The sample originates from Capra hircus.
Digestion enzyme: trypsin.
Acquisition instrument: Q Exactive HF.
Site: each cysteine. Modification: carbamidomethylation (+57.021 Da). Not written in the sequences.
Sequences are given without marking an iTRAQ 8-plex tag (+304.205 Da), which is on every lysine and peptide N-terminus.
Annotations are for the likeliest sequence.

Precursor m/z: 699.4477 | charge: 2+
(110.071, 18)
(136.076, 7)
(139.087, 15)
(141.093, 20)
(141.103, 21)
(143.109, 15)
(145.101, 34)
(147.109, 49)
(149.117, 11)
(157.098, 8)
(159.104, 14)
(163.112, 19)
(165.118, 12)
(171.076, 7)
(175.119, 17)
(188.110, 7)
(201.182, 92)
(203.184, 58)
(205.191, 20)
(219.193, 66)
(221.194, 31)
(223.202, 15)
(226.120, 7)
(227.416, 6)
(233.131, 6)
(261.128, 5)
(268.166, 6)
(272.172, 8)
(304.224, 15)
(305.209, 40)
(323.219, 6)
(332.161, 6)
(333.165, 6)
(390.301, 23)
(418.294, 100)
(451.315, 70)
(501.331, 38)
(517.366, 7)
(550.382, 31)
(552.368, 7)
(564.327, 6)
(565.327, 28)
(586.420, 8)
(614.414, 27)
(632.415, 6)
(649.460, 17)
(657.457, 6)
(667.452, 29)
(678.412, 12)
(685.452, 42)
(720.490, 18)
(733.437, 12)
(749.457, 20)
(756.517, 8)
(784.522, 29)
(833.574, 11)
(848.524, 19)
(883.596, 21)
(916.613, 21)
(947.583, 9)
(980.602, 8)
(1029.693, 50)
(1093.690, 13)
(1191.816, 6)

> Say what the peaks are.
tag ion (305.209) | internal-M[Oxidation]LA (332.161) | a1+ (390.301) | b1+ (418.294) | y1+ (451.315) | b2-CH4SO+ (501.331) | y2+ (550.382) | b2+ (565.327) | b3-CH4SO+ (614.414) | y3-NH3+ (632.415) | y3+ (649.460) | parent-CH4SO++ (667.452) | b3+ (678.412) | b4-CH4SO+ (685.452) | y4+ (720.490) | b4+ (749.457) | b5-CH4SO+ (784.522) | y5+ (833.574) | b5+ (848.524) | y6-CH4SO+ (916.613) | b6+ (947.583) | y6+ (980.602)

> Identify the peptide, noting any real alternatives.
1. LM[Oxidation]LAVVK [99%]